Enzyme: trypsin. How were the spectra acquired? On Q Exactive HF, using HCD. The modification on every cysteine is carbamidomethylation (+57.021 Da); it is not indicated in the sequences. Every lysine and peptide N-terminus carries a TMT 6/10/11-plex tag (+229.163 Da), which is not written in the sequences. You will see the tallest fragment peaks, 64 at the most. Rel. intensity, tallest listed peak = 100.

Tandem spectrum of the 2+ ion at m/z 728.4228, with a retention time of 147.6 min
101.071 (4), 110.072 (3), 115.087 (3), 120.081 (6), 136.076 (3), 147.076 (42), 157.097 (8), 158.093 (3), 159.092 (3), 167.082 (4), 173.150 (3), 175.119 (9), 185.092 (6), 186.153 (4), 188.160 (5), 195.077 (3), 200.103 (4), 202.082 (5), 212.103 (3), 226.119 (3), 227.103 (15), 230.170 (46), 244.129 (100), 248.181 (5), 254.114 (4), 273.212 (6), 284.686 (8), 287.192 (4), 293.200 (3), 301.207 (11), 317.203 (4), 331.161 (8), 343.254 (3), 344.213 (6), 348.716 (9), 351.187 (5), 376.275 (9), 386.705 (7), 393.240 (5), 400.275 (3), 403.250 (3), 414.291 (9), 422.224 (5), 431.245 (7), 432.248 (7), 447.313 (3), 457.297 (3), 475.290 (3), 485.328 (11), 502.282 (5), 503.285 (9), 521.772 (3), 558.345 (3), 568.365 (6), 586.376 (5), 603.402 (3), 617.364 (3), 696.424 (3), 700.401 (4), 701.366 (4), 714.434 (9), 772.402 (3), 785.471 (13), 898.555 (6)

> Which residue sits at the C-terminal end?
Glutamine, symbol Q.

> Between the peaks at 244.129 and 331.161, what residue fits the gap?
The spacing comes out at 87.032. That corresponds to serine (S), residue mass 87.032.

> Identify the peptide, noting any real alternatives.
ALATQALINSPQ [0.99]

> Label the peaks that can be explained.
m/z 244.13: y2
m/z 230.17: tag ion
m/z 147.08: y1
m/z 227.10: y2-NH3
m/z 785.47: b6
m/z 485.33: b3
m/z 301.21: b1
m/z 414.29: b2
m/z 714.43: b5
m/z 157.10: int SP-CO
m/z 331.16: y3
m/z 273.21: a1
m/z 898.56: b7
m/z 185.09: int SP
m/z 568.37: b4-H2O
m/z 586.38: b4
m/z 202.08: int NS
m/z 167.08: int SP-H2O
m/z 200.10: int QA
m/z 101.07: immonium Q
m/z 226.12: y2-H2O
m/z 696.42: b5-H2O